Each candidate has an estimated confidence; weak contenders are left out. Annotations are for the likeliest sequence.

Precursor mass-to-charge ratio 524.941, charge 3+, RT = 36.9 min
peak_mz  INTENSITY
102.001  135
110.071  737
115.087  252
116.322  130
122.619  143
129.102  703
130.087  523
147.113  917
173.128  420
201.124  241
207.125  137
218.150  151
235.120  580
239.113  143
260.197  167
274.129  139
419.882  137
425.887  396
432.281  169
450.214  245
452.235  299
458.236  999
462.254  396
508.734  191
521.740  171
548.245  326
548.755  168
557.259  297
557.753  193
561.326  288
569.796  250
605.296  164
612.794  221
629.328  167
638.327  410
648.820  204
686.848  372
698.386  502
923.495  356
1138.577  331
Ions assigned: 110.071 [immonium H], 129.102 [y1-H2O], 130.087 [y1-NH3], 147.113 [y1], 173.128 [a2], 201.124 [b2], 207.125 [internal-PH-CO], 235.120 [internal-PH], 239.113 [internal-HT], 260.197 [y2], 425.887 [y11+++], 432.281 [y4], 458.236 [y12+++], 462.254 [y8++], 561.326 [y5], 569.796 [y10++], 612.794 [b11-H2O++], 629.328 [y11-H2O++], 638.327 [y11++], 686.848 [y12++], 698.386 [y6], 923.495 [y8], 1138.577 [y10]
Putative peptide: LSPHTNPQHETAIK (confidence 99%)
Mods: none | Formula: C68H109N21O22 | Calculated mass: 1571.8056 Da | Explained intensity: 74% | Protein's organism: Saccharomyces cerevisiae | Measured neutral mass: 1571.801 Da | Order not shown by the fragments: L1-S2, T5-N6, P7-Q8, T11-A12

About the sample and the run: Species sampled: Saccharomyces cerevisiae. Mitochondria solubilised in digitonin for blue-native PAGE slices, or in Laemmli buffer for SDS-PAGE sections; in-gel tryptic digestion; nano-LC C18 reversed phase; Orbitrap Exploris 480, positive mode, data-dependent HCD MS/MS, label-free. Digest: trypsin. Spectra were acquired on Orbitrap Exploris 480.